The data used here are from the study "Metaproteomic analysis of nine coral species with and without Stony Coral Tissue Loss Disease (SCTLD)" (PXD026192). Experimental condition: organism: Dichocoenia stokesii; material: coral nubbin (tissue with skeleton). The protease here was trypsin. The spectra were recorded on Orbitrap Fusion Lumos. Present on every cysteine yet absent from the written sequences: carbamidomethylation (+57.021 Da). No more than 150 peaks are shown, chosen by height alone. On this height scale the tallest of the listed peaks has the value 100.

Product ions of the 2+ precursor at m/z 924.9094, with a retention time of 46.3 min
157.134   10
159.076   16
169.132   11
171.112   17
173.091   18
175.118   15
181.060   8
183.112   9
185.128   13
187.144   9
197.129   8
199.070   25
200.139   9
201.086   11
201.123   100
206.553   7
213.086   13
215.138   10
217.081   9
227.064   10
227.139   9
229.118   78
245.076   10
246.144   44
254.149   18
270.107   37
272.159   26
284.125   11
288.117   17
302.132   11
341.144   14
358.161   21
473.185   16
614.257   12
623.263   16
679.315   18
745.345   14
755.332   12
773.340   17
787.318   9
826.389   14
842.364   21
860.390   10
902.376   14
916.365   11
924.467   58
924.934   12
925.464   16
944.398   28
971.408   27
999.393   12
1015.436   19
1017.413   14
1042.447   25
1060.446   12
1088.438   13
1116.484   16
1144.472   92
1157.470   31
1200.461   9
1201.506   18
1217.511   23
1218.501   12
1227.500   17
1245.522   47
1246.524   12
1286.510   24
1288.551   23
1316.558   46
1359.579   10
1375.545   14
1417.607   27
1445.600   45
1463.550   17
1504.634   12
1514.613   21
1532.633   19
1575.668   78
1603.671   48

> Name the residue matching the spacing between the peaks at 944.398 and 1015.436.
The two peaks differ by 71.038; this matches alanine (A), residue mass 71.037.

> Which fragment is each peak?
157.134	int AL-28
159.076	int SA
173.091	int TA
185.128	int AL
199.070	int ES-18
201.086	int AE
201.123	a2
217.081	int ES
229.118	b2
245.076	int ED
246.144	y2
254.149	int SAL-18
270.107	int AES-18
272.159	int SAL
284.125	int AET-18
288.117	int AES
302.132	int AET
358.161	b3
473.185	b4
614.257	b11-18^2
623.263	b11^2
944.398	b8
1015.436	b9
1116.484	a10
1144.472	b10
1227.500	b11-18
1245.522	b11
1246.524	b11 M+1
1288.551	y12-17
1316.558	b12
1417.607	a13
1445.600	b13
1504.634	a14
1514.613	b14-18
1532.633	b14
1575.668	a15
1603.671	b15

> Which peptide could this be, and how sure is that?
{"DLEDAEDRAETAESALN": 0.99}